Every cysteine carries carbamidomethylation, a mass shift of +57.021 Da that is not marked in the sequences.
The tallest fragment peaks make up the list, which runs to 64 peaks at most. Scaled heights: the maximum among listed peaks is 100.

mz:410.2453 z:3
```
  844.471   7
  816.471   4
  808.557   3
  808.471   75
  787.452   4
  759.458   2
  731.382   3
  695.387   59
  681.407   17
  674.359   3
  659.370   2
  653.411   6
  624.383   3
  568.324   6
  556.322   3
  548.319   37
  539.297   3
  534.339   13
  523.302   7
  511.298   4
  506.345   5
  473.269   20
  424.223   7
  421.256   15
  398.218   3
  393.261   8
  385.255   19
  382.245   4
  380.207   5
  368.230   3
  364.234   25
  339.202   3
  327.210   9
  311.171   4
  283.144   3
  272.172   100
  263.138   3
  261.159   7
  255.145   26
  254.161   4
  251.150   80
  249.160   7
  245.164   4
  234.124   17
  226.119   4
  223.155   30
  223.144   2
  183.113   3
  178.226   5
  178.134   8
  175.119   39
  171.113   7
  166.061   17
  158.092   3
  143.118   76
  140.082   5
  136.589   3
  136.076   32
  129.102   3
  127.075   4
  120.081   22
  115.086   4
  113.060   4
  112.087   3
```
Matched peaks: 175.119 -> y(1) +R | 272.172 -> y(2) +P | 136.589 -> y(2)++ | 385.255 -> y(3) +I | 548.319 -> y(4) +Y | 695.387 -> y(5) +F | 808.471 -> y(6) +I | 473.269 -> y(7)++ +H | 171.113 -> b(2) +GL | 421.256 -> b(4) +LH | 534.339 -> b(5) +I | 681.407 -> b(6) +F | 844.471 -> b(7) +Y | 158.092 -> y(1)-NH3 | 254.161 -> y(2)-H2O | 255.145 -> y(2)-NH3 | 368.230 -> y(3)-NH3 | 143.118 -> a(2) | 393.261 -> a(4) | 506.345 -> a(5) | 653.411 -> a(6) | 816.471 -> a(7) | 223.155 -> int. LH-CO | 251.150 -> int. LH | 261.159 -> int. IF | 364.234 -> int. LLH | 398.218 -> int. HIF | 424.223 -> int. IFY | 511.298 -> int. LHIF | 112.087 -> immonium R-NH3 | 120.081 -> immonium F | 136.076 -> immonium Y
What it could be:
1. GLLHIFYIPR [0.99]
Molecular formula: C61H93N15O12; Calculated mass: 1227.7128 Da; Error: +1.0 ppm; Intensity explained: 83%; Bonds covered: 8 of 9; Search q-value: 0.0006; Protein match: Lymphocyte antigen 96 (LY96, Q9Y6Y9); Protein positions: 59-68; Order not shown by the fragments: G1-L2

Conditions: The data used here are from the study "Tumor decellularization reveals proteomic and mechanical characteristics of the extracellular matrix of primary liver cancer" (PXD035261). Origin (species): Homo sapiens. The protease used was trypsin. Recorded with HCD fragmentation (instrument: Orbitrap Fusion Lumos).